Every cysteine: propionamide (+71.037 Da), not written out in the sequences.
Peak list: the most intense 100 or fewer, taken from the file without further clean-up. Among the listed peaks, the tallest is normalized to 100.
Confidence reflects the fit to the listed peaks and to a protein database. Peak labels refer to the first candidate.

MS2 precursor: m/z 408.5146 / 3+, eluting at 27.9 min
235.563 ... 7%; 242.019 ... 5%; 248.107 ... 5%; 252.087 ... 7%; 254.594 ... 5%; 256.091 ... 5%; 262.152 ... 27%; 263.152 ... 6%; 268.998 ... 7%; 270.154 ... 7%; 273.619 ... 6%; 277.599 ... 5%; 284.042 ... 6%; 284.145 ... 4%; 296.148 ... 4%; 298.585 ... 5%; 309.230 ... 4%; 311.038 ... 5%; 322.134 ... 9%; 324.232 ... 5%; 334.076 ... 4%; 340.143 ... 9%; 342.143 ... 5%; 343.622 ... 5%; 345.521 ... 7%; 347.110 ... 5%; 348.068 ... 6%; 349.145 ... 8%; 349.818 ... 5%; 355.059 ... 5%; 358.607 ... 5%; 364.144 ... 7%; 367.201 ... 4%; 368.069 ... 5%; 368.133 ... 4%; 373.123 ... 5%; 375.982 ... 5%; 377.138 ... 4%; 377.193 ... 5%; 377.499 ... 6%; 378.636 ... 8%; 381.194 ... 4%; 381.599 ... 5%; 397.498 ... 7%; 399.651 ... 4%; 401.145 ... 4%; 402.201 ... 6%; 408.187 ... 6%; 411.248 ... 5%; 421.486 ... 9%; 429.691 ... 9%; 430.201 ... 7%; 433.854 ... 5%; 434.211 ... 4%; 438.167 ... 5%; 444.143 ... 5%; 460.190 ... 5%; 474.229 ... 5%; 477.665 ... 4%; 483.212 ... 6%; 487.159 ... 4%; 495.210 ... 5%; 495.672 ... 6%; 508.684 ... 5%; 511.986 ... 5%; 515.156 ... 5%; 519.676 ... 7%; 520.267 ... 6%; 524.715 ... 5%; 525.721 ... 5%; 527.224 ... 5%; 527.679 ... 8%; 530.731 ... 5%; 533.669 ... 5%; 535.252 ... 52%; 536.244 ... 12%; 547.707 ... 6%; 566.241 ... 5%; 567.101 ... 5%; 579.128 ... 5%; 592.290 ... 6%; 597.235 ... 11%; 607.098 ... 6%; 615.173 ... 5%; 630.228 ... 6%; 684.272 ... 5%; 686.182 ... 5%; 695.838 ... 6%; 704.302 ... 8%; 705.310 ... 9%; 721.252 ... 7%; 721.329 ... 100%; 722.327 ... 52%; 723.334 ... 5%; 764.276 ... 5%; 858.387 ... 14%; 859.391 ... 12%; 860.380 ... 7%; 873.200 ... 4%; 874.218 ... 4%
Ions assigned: 262.152 y2, 535.252 y5, 721.329 y6, 858.387 y7, 429.691 y7++, 495.210 y8++, 530.731 y9++, 704.302 y6-NH3, 340.143 int(AMH), 722.327 y6 13C, 723.334 y6 13C2, 859.391 y7 13C
Possible sequences:
- YAMHWGTDSR, 99%
Modified residues: none; Matched intensity: 38%; Observed mass: 1222.522 Da

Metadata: Organism(s): Homo sapiens. Sample conditions: material: cerebral cortex; clinical group: chronic traumatic encephalopathy; extract: sarkosyl-insoluble fraction. Protease for the digest: trypsin. Instrument = timsTOF Pro.